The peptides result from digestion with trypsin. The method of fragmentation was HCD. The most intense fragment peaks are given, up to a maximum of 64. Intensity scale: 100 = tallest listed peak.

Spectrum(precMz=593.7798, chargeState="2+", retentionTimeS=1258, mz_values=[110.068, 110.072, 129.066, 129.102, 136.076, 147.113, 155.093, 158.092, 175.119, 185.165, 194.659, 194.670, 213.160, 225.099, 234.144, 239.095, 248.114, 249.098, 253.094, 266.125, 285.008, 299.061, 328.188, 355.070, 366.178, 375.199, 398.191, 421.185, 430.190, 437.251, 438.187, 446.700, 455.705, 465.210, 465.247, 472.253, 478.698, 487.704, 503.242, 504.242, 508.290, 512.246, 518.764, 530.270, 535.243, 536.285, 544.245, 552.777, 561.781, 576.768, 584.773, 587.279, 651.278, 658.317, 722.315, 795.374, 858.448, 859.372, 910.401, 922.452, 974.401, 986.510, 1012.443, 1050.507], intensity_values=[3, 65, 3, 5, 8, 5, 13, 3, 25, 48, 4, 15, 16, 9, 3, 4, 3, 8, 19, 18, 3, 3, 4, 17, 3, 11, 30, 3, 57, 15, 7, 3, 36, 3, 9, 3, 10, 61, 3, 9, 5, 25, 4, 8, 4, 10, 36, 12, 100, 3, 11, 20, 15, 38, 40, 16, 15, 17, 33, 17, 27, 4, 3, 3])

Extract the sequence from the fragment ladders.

Taking the precursor at m/z 593.7798 with its charge of 2+, we get a neutral mass of 1185.545 Da.

We read the y series from the C-terminus, starting from water plus a proton (19.018):
y1 175.119: +156.101 = R
y3 375.199: +200.080 = a gap (could be A + E, in either order)
y4 504.242: +129.043 = E
y5 651.278: +147.036 = M(+15.99)
y6 722.315: +71.037 = A
y7 859.372: +137.057 = H
y8 974.401: +115.029 = D
Delta (MH+ - last y): 212.15 = a gap (could be L/I + V, in either order)

b series, N-terminal residue first, counted from a proton (1.007):
b2 213.160: +212.153 = a gap (could be L/I + V, in either order)
b3 328.188: +115.028 = D
b4 465.247: +137.059 = H
b5 536.285: +71.038 = A
b? 1012.443: +476.158 = a gap, not read here
Step from the final b ion to the whole peptide (MH+ - H2O): 156.10 = R

These singly charged ions give only part of the sequence: (212.153 Da)DHAM[+15.9949]E(200.080 Da)R.

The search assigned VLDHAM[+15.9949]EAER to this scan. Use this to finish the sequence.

- VL: calculated 212.152, observed 212.153
- AE: calculated 200.080, observed 200.080
The peptide's calculated mass is 1185.545 Da.

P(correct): 0.99
Ion assignments:
110.07	imm. H
158.09	y1-NH3
175.12	y1
185.17	a2
213.16	b2
225.10	int(DH-CO)
253.09	int(DH)
328.19	b3
366.18	int(LDH)
375.20	y3
398.19	y7-CH4SO++
421.19	y7-H2O++
430.19	y7++
437.25	a4
455.71	y8-CH4SO++
465.25	b4
478.70	y8-H2O++
487.70	y8++
504.24	y4
508.29	a5
512.25	y9-CH4SO++
535.24	y9-H2O++
536.29	b5
544.25	y9++
561.78	precursor-CH4SO++
584.77	precursor-H2O++
587.28	y5-CH4SO
651.28	y5
658.32	y6-CH4SO
722.32	y6
795.37	y7-CH4SO
859.37	y7
910.40	y8-CH4SO
974.40	y8
1012.44	b9